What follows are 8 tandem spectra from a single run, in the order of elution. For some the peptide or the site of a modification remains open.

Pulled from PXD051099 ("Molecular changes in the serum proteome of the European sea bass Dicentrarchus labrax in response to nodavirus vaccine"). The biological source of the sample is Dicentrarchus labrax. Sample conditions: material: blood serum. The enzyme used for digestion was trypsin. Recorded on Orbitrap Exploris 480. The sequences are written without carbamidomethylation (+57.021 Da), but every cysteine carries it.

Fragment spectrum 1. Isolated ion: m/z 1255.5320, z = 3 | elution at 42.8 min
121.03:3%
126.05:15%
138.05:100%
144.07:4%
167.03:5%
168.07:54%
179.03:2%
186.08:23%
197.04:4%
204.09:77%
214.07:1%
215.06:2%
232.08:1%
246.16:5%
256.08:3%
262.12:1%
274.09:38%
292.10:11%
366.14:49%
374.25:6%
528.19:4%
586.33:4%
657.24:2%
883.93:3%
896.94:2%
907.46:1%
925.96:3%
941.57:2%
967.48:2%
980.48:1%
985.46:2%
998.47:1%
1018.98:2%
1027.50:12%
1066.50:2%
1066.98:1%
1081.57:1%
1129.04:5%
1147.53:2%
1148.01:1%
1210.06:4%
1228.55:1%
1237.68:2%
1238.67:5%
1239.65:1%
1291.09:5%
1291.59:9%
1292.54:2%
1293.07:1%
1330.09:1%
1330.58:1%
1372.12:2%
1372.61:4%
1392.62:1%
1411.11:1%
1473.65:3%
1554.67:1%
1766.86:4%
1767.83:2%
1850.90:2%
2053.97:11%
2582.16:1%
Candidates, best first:
* FNPVSGEVN(+1913.68)GTYPKDAR: highly likely, 90%
Mass error: +0.3 ppm
Peak labels: HexNAc fragment oxonium (138.05), HexNAc fragment oxonium (144.07), HexNAc-2H2O oxonium (168.07), HexNAc-H2O oxonium (186.08), HexNAc oxonium (204.09), y2 (246.16), b2 (262.12), NeuAc-H2O oxonium (274.09), NeuAc oxonium (292.10), HexHexNAc oxonium (366.14), Hex2HexNAc oxonium (528.19), y5 (586.33), HexHexNAcNeuAc oxonium (657.24), y8 (907.46), Y0 2+ (925.96), Y1 2+ (1027.50), Y2 2+ (1129.04), Y3 2+ (1210.06), Y4 2+ (1291.09), Y4 2+ M+1 (1291.59), Y5 2+ (1372.12), Y5 2+ M+1 (1372.61), Y0 (1850.90), Y1 (2053.97)

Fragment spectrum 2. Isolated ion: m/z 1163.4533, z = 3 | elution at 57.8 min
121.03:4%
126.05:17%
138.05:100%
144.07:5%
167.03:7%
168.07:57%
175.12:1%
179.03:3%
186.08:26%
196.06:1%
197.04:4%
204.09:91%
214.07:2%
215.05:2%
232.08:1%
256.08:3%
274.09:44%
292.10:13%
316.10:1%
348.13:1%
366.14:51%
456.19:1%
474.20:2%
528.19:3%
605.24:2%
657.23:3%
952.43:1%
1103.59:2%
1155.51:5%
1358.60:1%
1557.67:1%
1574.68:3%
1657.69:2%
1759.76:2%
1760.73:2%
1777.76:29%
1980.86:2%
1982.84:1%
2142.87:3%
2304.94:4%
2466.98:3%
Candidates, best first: no confident match

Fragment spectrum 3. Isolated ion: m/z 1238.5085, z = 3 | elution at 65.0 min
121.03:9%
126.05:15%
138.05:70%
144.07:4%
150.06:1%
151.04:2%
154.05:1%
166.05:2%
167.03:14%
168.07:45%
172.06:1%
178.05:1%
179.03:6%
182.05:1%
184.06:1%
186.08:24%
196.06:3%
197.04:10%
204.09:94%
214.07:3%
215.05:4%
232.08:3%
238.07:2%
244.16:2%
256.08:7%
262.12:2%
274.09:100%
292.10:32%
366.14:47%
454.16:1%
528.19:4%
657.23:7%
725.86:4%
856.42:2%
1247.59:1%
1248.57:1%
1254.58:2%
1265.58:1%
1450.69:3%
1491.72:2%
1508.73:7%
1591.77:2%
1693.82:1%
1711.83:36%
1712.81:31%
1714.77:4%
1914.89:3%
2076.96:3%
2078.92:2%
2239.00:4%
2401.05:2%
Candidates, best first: none found

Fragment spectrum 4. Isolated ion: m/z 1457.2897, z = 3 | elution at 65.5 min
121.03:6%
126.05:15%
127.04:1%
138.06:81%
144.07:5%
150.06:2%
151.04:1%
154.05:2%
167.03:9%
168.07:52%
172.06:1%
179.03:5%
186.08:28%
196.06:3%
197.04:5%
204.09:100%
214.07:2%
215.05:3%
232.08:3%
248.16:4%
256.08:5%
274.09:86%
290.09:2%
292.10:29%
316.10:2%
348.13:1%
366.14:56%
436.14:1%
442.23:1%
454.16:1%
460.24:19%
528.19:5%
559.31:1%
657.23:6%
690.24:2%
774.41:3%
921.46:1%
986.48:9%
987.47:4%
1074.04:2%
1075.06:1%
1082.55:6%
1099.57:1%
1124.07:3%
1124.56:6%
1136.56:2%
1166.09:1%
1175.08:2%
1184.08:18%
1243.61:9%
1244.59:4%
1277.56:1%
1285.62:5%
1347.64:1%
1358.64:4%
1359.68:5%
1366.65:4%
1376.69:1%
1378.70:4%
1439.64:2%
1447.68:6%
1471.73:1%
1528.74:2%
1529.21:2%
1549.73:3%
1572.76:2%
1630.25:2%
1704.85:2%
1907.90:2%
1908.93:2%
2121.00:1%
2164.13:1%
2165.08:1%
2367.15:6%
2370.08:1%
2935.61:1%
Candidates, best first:
* TTKN(+2204.77)FTIDGSLPDNTVPDTK via the M+1 peak: highly likely, 90%
Peak labels: HexNAc fragment oxonium (138.06), HexNAc fragment oxonium (144.07), HexNAc-2H2O oxonium (168.07), HexNAc-H2O oxonium (186.08), HexNAc oxonium (204.09), y2 (248.16), NeuAc-H2O oxonium (274.09), NeuAc oxonium (292.10), HexHexNAc oxonium (366.14), y4-H2O (442.23), y4 (460.24), Hex2HexNAc oxonium (528.19), y5 (559.31), HexHexNAcNeuAc oxonium (657.23), y7 (774.41), b8 (921.46), y9 (986.48), y10-NH3 (1082.55), y10 (1099.57), Y1 2+ (1184.08), y12 (1243.61), Y2 2+ (1285.62), y13 (1358.64), Y3 2+ (1366.65), Y4 2+ (1447.68), y14 (1471.73), y15 (1572.76), b16 (1704.85), Y1 (2367.15)

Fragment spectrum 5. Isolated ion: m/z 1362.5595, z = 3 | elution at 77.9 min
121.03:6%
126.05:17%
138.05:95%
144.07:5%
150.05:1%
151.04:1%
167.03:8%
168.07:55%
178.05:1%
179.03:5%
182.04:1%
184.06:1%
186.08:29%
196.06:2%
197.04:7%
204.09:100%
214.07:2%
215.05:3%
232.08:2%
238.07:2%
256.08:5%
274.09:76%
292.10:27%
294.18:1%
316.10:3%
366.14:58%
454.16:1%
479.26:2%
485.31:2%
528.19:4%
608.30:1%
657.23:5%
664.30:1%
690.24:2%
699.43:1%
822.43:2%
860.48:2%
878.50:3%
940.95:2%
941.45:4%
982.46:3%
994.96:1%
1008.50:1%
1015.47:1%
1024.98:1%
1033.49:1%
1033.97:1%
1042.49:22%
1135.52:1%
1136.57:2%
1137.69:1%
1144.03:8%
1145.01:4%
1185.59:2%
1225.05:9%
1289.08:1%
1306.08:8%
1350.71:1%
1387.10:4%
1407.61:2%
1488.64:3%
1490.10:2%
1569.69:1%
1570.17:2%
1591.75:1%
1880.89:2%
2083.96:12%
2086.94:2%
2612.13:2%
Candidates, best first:
* DEGN(+2204.77)DTLKADTIENAFK: highly likely, 90%
Mass error: +1.0 ppm
Peak labels: HexNAc fragment oxonium (138.05), HexNAc fragment oxonium (144.07), HexNAc-2H2O oxonium (168.07), HexNAc-H2O oxonium (186.08), HexNAc oxonium (204.09), NeuAc-H2O oxonium (274.09), NeuAc oxonium (292.10), y2 (294.18), HexHexNAc oxonium (366.14), y4 (479.26), Hex2HexNAc oxonium (528.19), y5 (608.30), HexHexNAcNeuAc oxonium (657.23), y7 (822.43), Y0 2+ (940.95), Y0 2+ M+1 (941.45), y9 (1008.50), Y1 2+ (1042.49), y10 (1136.57), Y2 2+ (1144.03), Y3 2+ (1225.05), Y4 2+ (1306.08), y12 (1350.71), Y5 2+ (1387.10), b15-H2O (1569.69), Y0 (1880.89), Y1 (2083.96)

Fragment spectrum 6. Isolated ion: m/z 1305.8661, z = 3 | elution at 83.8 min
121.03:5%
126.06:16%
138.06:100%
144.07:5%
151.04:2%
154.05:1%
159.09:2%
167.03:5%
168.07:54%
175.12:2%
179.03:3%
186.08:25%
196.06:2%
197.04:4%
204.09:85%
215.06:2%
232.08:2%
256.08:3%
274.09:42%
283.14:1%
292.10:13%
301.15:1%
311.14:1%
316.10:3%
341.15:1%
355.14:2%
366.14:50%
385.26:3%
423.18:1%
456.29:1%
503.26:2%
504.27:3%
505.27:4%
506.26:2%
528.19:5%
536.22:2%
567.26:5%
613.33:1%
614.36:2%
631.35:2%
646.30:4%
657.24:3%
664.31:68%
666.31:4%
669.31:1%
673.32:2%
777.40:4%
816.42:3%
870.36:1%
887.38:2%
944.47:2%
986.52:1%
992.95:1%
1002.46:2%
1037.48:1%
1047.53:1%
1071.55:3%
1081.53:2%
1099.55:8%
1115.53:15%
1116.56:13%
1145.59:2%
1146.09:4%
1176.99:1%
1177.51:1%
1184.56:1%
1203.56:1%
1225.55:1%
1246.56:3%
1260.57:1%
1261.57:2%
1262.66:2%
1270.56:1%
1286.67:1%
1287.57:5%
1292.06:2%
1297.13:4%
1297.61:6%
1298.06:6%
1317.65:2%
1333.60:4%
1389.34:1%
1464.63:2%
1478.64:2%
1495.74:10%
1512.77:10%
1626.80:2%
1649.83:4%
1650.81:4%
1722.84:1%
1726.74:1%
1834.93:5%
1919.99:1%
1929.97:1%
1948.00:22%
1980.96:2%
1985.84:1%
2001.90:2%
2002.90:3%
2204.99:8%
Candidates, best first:
* YFIN(+1913.68)MSMPSDSDSAAPLR: highly likely, 90%
Mass error: +0.6 ppm
Peak labels: HexNAc fragment oxonium (138.06), HexNAc fragment oxonium (144.07), HexNAc-2H2O oxonium (168.07), y1 (175.12), HexNAc-H2O oxonium (186.08), HexNAc oxonium (204.09), NeuAc-H2O oxonium (274.09), a2 (283.14), NeuAc oxonium (292.10), b2 (311.14), HexHexNAc oxonium (366.14), y3 (385.26), y4 (456.29), Hex2HexNAc oxonium (528.19), y6 (614.36), HexHexNAcNeuAc oxonium (657.24), b5 (669.31), y8 (816.42), b7-NH3 (870.36), b7 (887.38), y11 (1115.53), y12 (1246.56), y13 (1333.60), y14 (1464.63), Y0 (2001.90), Y0 M+1 (2002.90), Y1 (2204.99)

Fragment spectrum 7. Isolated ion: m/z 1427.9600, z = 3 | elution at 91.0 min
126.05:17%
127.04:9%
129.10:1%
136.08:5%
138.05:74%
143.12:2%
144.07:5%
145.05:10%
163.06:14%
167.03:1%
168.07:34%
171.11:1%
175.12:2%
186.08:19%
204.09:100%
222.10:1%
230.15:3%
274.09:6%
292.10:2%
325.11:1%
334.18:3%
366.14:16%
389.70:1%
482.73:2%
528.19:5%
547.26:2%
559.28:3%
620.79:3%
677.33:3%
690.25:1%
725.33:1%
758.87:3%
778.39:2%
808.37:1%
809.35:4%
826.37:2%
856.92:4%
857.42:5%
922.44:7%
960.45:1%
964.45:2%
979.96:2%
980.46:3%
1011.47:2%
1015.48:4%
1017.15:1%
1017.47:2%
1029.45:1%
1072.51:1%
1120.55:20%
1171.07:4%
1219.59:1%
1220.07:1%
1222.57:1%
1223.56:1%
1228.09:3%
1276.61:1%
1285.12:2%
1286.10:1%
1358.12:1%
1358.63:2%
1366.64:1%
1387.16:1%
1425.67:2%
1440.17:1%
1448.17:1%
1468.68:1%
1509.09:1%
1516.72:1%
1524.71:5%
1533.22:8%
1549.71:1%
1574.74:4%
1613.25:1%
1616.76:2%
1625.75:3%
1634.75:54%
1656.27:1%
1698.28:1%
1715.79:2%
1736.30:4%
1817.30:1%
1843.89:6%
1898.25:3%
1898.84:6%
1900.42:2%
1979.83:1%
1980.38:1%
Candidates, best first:
* AVYYNNTPIADMPVYLFEGESWSSRR carrying about 1216 Da of N-glycan of unsettled composition: highly likely, 90%
Peak labels: immonium Y (136.08), HexNAc fragment oxonium (138.05), a2 (143.12), HexNAc fragment oxonium (144.07), HexNAc-2H2O oxonium (168.07), b2 (171.11), y1 (175.12), HexNAc-H2O oxonium (186.08), HexNAc oxonium (204.09), b3 (334.18), HexHexNAc oxonium (366.14), y6 2+ (389.70), y8 2+ (482.73), Hex2HexNAc oxonium (528.19), y9 2+ (547.26), y10 2+ (620.79), y11 2+ (677.33), b6 (725.33), y12 2+ (758.87), y6 (778.39), b7-H2O (808.37), b7-NH3 (809.35), b7 (826.37), y14 2+ (856.92), y14 2+ M+1 (857.42), y15 2+ (922.44), y8 (964.45), y16 2+ (979.96), y16 2+ M+1 (980.46), y17 2+ (1015.48), y19 2+ (1120.55), y20 2+ (1171.07), y21-NH3 2+ (1219.59), b11 (1222.57), y10-NH3 (1223.56), y21 2+ (1228.09), y22-NH3 2+ (1276.61), y22 2+ (1285.12), y23-NH3 2+ (1358.12), y23-NH3 2+ M+1 (1358.63), y23 2+ (1366.64), y24 2+ (1448.17), y12 (1516.72), Y0 2+ (1533.22), Y1 2+ (1634.75), Y2 2+ (1736.30), y15 (1843.89)

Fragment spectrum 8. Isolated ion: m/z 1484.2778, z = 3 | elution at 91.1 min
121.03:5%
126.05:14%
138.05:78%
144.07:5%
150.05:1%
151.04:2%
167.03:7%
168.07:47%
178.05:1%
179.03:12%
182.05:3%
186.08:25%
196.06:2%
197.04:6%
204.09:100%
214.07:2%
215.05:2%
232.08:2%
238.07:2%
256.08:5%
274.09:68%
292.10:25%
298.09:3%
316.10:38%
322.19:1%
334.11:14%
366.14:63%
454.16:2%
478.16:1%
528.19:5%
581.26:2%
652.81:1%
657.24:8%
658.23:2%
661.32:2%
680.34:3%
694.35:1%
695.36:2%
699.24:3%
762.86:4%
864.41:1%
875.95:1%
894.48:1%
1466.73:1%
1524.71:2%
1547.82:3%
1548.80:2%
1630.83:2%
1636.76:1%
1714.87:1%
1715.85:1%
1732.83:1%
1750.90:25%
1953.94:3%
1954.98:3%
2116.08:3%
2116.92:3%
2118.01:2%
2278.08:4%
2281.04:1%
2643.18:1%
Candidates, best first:
* LLPDN(+2902.03)TTIVYNER via the M+1 peak: highly likely, 90%
Peak labels: HexNAc fragment oxonium (138.05), HexNAc fragment oxonium (144.07), HexNAc-2H2O oxonium (168.07), HexNAc-H2O oxonium (186.08), HexNAc oxonium (204.09), NeuAc-H2O oxonium (274.09), NeuAc oxonium (292.10), HexHexNAc oxonium (366.14), Hex2HexNAc oxonium (528.19), y4 (581.26), y11-NH3 2+ (652.81), HexHexNAcNeuAc oxonium (657.24), y11 2+ (661.32), y5 (680.34), Y1 2+ (875.95), y7 (894.48), Y0 (1547.82), Y1 (1750.90), Y2 (1953.94), Y4 (2278.08)